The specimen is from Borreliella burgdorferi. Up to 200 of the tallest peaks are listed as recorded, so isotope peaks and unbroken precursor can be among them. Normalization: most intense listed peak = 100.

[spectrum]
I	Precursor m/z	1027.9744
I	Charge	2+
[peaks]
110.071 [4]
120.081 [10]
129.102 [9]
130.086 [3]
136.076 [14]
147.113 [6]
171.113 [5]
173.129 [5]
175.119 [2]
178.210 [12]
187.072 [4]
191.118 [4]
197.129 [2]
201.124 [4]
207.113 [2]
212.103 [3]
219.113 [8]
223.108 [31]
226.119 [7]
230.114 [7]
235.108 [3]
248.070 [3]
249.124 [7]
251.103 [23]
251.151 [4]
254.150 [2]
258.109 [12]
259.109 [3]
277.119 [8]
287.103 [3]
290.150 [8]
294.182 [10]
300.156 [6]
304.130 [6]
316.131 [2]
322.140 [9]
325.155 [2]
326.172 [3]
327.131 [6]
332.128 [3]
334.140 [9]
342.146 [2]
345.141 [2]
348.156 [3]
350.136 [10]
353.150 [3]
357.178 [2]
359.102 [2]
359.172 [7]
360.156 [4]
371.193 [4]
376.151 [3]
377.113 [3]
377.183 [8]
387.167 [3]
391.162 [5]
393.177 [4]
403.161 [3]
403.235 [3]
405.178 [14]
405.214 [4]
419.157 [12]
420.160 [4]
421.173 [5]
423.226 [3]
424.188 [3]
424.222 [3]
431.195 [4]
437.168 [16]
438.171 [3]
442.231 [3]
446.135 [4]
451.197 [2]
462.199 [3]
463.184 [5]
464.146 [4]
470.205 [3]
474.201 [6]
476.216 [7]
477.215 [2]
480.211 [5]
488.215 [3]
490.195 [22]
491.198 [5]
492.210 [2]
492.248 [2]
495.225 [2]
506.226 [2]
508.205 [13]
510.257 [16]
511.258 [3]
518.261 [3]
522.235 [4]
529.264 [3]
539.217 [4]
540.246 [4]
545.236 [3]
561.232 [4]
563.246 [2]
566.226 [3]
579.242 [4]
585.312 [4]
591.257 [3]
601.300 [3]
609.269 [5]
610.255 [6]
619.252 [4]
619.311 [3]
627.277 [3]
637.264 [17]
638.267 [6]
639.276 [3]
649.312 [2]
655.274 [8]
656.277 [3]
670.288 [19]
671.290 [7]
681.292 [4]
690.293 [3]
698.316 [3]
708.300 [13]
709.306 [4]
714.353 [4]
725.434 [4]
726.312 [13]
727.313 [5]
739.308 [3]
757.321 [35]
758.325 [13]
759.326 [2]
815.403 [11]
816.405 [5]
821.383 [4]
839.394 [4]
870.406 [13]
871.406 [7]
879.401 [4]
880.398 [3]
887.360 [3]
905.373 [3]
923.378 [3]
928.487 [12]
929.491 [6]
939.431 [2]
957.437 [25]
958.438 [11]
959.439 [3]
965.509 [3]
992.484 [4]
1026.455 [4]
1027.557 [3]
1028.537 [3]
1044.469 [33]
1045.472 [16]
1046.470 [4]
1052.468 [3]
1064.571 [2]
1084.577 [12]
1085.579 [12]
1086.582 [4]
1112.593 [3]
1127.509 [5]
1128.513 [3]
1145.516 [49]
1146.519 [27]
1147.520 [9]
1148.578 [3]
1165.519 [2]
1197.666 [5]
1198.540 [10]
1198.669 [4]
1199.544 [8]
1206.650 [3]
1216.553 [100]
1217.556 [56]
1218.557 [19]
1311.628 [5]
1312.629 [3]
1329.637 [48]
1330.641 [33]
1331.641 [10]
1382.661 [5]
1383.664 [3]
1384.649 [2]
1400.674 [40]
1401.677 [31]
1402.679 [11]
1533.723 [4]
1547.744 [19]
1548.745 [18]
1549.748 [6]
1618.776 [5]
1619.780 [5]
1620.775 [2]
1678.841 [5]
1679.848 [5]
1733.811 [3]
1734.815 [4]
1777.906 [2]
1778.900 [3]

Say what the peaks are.
147.113 y1, 294.182 y2, 423.226 y3, 510.257 y4, 670.288 y5, 757.321 y6, 870.406 y7, 957.437 y8, 1044.469 y9, 1145.516 y10, 1216.553 y11, 1329.637 y12, 1400.674 y13, 1547.744 y14, 1618.776 y15, 1733.811 y16, 251.103 b2, 322.140 b3, 437.168 b4, 508.205 b5, 655.274 b6, 726.312 b7, 839.394 b8, 129.102 y1-H2O, 130.086 y1-NH3, 405.214 y3-H2O, 492.248 y4-H2O, 739.308 y6-H2O, 939.431 y8-H2O, 1127.509 y10-H2O, 1198.540 y11-H2O, 1311.628 y12-H2O, 1382.661 y13-H2O, 304.130 b3-H2O, 419.157 b4-H2O, 490.195 b5-H2O, 637.264 b6-H2O, 708.300 b7-H2O, 821.383 b8-H2O, 223.108 a2, 480.211 a5, 627.277 a6, 698.316 a7, 173.129 internal-SL-CO, 187.072 internal-AD, 191.118 internal-AF-CO, 201.124 internal-SL, 207.113 internal-YA-CO, 219.113 internal-AF, 235.108 internal-YA, 248.070 internal-SC(+57.02), 249.124 internal-EF-CO, 258.109 internal-ADA, 259.109 internal-EF-H2O, 277.119 internal-EF, 290.150 internal-AFA, 334.140 internal-DAF, 350.136 internal-YAD, 359.102 internal-C(+57.02)SE-H2O, 377.113 internal-C(+57.02)SE, 403.235 internal-AFAI, 405.178 internal-ADAF, 421.173 internal-YADA, 464.146 internal-SC(+57.02)SE, 120.081 F immonium, 136.076 Y immonium, 420.160 b4-H2O M+1, 438.171 b4 M+1, 491.198 b5-H2O M+1, 492.210 b5-H2O M+2, 511.258 y4 M+1, 638.267 b6-H2O M+1, 639.276 b6-H2O M+2, 656.277 b6 M+1, 671.290 y5 M+1, 709.306 b7-H2O M+1, 727.313 b7 M+1, 758.325 y6 M+1, 759.326 y6 M+2, 871.406 y7 M+1, 958.438 y8 M+1, 959.439 y8 M+2, 1045.472 y9 M+1, 1046.470 y9 M+2, 1128.513 y10-H2O M+1, 1146.519 y10 M+1, 1147.520 y10 M+2, 1199.544 y11-H2O M+1, 1217.556 y11 M+1, 1218.557 y11 M+2, 1312.629 y12-H2O M+1, 1330.641 y12 M+1, 1331.641 y12 M+2, 1383.664 y13-H2O M+1, 1384.649 y13-H2O M+2, 1401.677 y13 M+1, 1402.679 y13 M+2, 1548.745 y14 M+1, 1549.748 y14 M+2, 1619.780 y15 M+1, 1620.775 y15 M+2, 1734.815 y16 M+1

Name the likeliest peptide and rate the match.
SYADAFAIATSSLSC(+57.02)SEFK, probability 99%

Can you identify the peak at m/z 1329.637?
m/z 1329.637 corresponds to y12, i.e. the last 12 residues (IATSSLSCSEFK), charge 1+.

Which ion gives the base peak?
m/z 1216.553 is due to y11, that is, the last 11 residues (ATSSLSCSEFK), charge 1+.